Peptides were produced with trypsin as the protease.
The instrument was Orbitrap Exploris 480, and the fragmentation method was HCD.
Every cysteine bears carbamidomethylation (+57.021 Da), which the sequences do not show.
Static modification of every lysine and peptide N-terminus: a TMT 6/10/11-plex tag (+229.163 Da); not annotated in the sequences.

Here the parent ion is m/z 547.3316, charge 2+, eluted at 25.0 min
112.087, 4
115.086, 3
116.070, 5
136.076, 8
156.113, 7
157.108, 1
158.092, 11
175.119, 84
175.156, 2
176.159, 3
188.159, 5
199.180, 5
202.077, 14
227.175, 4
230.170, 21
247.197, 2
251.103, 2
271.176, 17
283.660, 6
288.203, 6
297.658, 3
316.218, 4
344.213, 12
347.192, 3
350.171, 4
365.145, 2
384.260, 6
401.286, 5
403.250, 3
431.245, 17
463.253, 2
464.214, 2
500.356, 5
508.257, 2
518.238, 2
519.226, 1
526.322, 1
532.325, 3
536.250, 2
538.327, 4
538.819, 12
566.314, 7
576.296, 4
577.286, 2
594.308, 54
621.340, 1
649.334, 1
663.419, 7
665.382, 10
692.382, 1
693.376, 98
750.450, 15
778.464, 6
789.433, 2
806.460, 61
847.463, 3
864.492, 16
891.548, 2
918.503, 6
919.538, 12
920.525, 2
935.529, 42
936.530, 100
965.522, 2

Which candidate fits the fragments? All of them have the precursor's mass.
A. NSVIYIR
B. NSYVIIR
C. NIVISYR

B, namely NSYVIIR.

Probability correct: 0.99
Matched peaks:
- 175.119: y1
- 288.203: y2
- 401.286: y3
- 500.356: y4
- 663.419: y5
- 750.450: y6
- 344.213: b1
- 431.245: b2
- 594.308: b3
- 693.376: b4
- 806.460: b5
- 919.538: b6
- 157.108: y1-H2O
- 158.092: y1-NH3
- 271.176: y2-NH3
- 384.260: y3-NH3
- 576.296: b3-H2O
- 577.286: b3-NH3
- 789.433: b5-NH3
- 316.218: a1
- 403.250: a2
- 566.314: a3
- 665.382: a4
- 778.464: a5
- 891.548: a6
- 538.327: precursor-H2O++
- 538.819: precursor-NH3++
- 199.180: internal-II-CO
- 227.175: internal-II
- 251.103: internal-SY
- 350.171: internal-SYV
- 463.253: internal-SYVI
- 112.087: imm. R-NH3
- 136.076: imm. Y
- 230.170: tag ion